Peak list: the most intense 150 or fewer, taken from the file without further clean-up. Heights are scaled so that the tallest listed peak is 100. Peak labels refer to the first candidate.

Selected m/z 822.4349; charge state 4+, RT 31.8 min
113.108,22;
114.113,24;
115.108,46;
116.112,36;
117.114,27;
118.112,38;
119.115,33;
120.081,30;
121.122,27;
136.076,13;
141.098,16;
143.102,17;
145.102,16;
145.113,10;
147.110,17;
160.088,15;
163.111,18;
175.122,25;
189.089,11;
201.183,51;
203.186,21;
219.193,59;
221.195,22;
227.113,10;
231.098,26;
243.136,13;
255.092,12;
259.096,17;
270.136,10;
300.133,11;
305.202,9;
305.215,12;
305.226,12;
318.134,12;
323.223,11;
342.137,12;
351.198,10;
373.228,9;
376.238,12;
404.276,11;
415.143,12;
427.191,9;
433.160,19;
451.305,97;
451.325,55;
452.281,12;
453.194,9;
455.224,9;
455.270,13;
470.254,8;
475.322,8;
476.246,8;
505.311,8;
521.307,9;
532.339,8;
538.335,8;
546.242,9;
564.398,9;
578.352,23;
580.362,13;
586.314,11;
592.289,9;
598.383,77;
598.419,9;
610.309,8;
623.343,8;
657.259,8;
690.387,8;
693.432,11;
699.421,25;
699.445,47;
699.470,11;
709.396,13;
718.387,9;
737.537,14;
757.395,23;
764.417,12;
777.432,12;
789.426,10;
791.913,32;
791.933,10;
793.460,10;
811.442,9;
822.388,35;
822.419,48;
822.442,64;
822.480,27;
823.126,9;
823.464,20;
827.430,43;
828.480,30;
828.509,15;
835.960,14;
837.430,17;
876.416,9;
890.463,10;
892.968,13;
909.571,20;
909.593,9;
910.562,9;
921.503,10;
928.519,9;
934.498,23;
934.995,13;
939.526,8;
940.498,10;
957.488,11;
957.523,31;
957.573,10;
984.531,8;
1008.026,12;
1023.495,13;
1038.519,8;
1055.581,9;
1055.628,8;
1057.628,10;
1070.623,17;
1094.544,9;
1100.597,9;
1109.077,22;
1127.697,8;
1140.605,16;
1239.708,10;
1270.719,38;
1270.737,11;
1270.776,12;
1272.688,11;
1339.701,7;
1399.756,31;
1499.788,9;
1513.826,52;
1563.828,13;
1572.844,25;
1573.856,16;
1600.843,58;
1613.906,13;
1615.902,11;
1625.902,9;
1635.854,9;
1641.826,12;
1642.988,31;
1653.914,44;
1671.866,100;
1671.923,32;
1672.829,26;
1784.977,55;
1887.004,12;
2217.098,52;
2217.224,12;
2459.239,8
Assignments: [(1671.866, "b10"), (598.383, "y2"), (1600.843, "b9"), (451.325, "y1"), (1784.977, "b11"), (1513.826, "b8"), (2217.098, "b15"), (699.445, "y3"), (115.108, "reporter"), (827.430, "b10-18^2+"), (118.112, "reporter"), (1270.719, "b6"), (116.112, "reporter"), (119.115, "reporter"), (791.913, "b9-18^2+"), (957.523, "y5"), (1399.756, "b7"), (828.480, "y4"), (121.122, "reporter"), (117.114, "reporter"), (231.098, "internal TE"), (1572.844, "a9"), (114.113, "reporter"), (578.352, "b5^2+"), (757.395, "b8^2+"), (934.498, "b12-18^2+"), (1109.077, "b15^2+"), (113.108, "reporter"), (909.571, "b3"), (433.160, "internal TESD"), (1070.623, "y6"), (1573.856, "a9 isotope"), (892.968, "b11^2+"), (934.995, "b12-18^2+ isotope"), (243.136, "internal LE"), (1008.026, "b13^2+"), (305.215, "intact tag"), (1272.688, "y8"), (940.498, "y5-17"), (811.442, "y4-17"), (939.526, "y5-18"), (2459.239, "b17"), (470.254, "y5-18^2+")]
Putative peptide: [+304.2054]-K[+304.2054]GDFVDENSAITESDLEETFK[+304.2054] (prob. 0.99)
Mods: an iTRAQ 8-plex tag on the N-terminus, an iTRAQ 8-plex tag on K1 and an iTRAQ 8-plex tag on K21
Theoretical neutral mass: 3285.7021 Da
Precursor mass error: +2.6 ppm
Backbone bonds with an ion: 15 of 20
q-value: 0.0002
Order not fixed by the main ion series: K1-D3, F4-V5, T12-E13, S14-D15

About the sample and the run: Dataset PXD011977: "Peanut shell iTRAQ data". Sampled organism(s): Arachis hypogaea. Sample details: run type: fraction series; material: shell; extract: high-pH reversed-phase peptide fraction; itraq channels: mixed treatment conditions. The sample was digested using trypsin. Spectra were acquired on TripleTOF 5600.